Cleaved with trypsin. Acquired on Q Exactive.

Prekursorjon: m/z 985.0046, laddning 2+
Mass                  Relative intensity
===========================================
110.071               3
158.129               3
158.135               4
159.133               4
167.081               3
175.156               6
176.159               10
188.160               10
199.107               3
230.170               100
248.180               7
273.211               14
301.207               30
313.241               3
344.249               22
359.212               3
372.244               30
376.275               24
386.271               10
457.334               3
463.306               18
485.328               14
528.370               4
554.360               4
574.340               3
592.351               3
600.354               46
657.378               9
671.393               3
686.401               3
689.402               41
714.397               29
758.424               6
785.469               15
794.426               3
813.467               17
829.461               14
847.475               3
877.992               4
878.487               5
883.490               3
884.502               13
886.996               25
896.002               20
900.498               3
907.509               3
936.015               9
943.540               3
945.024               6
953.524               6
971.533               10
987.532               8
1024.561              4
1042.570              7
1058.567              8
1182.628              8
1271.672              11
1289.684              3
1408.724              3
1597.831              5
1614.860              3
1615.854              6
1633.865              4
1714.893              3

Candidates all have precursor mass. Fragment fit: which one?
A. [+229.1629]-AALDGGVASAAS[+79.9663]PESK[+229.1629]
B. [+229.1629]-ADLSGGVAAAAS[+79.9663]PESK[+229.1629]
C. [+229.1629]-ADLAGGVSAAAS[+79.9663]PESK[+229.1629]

(A)
Matching b and y ions: 14 for A, 9 for B and 12 for C.

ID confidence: 99%
Fragment assignments: 230.17 = whole tag; 600.35 = b4; 689.40 = y4; 301.21 = b1; 372.24 = b2; 714.40 = b6; 376.28 = y1; 344.25 = a2; 463.31 = y2; 813.47 = b7; 785.47 = a7; 273.21 = a1; 485.33 = b3; 829.46 = y6-H3PO4; 884.50 = b8; 1271.67 = y12-H3PO4; 971.53 = b9; 936.02 = parent-H3PO4 2+; 657.38 = b5; 1058.57 = y9-H3PO4; 987.53 = y8-H3PO4; 1182.63 = b12-H3PO4; 1042.57 = b10; 758.42 = y5-H3PO4; 953.52 = b9-H2O; 1024.56 = b10-H2O; 900.50 = y7-H3PO4; 1408.72 = b14-H3PO4; 943.54 = a9; 574.34 = y3-H2O; 671.39 = y4-H2O; 457.33 = a3; 686.40 = a6; 592.35 = y3